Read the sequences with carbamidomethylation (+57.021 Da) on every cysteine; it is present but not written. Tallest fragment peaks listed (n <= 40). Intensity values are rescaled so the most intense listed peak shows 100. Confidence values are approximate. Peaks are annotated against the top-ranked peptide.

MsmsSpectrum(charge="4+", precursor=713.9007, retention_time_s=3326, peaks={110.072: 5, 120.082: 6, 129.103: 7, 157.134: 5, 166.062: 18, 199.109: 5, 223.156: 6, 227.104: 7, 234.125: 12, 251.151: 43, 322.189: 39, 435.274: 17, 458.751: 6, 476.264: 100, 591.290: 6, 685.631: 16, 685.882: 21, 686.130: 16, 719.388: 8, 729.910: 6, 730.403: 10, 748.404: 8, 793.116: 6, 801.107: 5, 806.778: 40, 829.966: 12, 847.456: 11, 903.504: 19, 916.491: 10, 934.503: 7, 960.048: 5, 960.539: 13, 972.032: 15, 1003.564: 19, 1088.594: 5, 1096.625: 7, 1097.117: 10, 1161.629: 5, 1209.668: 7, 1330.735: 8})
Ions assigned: 110.072 [imm(H)] | 120.082 [imm(F)] | 199.109 [internal-PE-CO] | 223.156 [a2] | 227.104 [internal-PE] | 251.151 [b2] | 322.189 [b3] | 435.274 [b4] | 458.751 [b9-H2O 2+] | 476.264 [y4] | 591.290 [y5] | 685.631 [y24 4+] | 685.882 [y24 4+ 13C] | 686.130 [y24 4+ 13C2] | 719.388 [y6] | 729.910 [y12 2+] | 748.404 [b7] | 793.116 [b21 3+] | 806.778 [y21 3+] | 829.966 [y14 2+] | 903.504 [y15 2+] | 916.491 [b9-H2O] | 934.503 [b9] | 960.048 [y16 2+] | 960.539 [y8] | 1003.564 [b18 2+] | 1088.594 [y9] | 1096.625 [y19 2+] | 1097.117 [y19 2+ 13C] | 1209.668 [y21 2+]
Suggested sequence: IHALPESVSIFSLKEIQLQKDPGFR, confident, 98%
Elemental formula: C131H210N34O37 | Precursor error: +4.9 ppm | Cleavages seen: 16 of 24 | Precursor neutral mass: 2851.574 Da | Order not fixed by the main ion series: P5-E6, V8-S9, S12-L13, K14-I16, P22-R25

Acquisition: Source organism: Homo sapiens. Protein cleavage by trypsin. Note that fragmentation was by HCD.